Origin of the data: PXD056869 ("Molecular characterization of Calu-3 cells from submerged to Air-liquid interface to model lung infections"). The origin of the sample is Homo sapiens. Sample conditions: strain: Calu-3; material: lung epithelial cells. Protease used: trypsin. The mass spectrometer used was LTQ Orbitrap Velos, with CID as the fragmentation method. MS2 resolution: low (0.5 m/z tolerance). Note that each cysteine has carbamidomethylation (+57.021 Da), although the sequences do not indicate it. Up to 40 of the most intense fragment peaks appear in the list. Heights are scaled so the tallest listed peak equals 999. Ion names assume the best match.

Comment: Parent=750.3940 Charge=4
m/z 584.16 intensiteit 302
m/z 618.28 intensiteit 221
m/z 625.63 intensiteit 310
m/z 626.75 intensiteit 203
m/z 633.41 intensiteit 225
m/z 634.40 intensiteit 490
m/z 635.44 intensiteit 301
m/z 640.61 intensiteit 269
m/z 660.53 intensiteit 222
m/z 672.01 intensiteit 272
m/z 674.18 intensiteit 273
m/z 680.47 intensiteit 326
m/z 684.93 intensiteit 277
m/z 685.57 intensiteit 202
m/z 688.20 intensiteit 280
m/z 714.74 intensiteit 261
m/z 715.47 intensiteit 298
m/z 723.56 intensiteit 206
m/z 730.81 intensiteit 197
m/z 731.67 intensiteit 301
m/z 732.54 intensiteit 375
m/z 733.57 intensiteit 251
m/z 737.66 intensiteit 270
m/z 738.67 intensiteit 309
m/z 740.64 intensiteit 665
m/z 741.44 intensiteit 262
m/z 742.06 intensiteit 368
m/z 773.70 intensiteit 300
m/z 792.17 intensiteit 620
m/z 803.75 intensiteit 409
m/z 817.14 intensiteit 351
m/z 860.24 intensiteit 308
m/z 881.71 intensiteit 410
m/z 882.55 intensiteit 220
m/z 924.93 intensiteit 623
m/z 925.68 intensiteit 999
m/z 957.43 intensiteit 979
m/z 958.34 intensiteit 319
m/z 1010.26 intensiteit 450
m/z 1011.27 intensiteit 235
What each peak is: no assignments
Best match: no confident match